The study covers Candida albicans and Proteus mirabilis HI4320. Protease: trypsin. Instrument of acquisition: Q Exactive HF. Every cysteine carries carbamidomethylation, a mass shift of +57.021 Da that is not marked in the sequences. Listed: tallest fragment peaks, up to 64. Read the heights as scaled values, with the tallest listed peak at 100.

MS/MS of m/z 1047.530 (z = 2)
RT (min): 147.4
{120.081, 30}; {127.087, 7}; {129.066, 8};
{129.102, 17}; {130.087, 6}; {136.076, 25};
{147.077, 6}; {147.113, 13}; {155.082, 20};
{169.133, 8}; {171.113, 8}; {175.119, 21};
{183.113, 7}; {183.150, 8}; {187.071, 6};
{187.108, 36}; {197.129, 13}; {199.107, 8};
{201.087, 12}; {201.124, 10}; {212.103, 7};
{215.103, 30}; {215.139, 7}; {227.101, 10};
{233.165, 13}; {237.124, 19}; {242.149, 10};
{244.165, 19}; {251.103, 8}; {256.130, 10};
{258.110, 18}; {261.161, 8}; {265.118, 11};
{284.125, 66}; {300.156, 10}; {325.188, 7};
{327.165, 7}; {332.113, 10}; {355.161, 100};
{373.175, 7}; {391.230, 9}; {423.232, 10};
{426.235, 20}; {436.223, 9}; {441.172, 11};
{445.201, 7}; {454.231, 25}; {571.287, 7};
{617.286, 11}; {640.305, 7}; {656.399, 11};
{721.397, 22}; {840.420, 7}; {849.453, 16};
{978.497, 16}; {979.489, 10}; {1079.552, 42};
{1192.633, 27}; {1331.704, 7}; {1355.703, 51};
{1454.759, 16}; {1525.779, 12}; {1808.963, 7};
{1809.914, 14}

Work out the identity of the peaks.
immonium F 120.081 | immonium Y 136.076 | y1 175.119 | a2 187.108 | b2 215.103 | int GEA 258.110 | int PGE 284.125 | int EAV 300.156 | int VAPG 325.188 | int APGE 355.161 | y3 423.232 | int PGEAV 454.231 | b7 640.305 | y6 721.397 | y7 849.453 | y8 978.497 | y9 1079.552 | y10 1192.633 | y11 1355.703 | y12 1454.759 | y13 1525.779

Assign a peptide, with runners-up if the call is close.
{"DVAPGEAVYITEQGQLFTR": "firm"}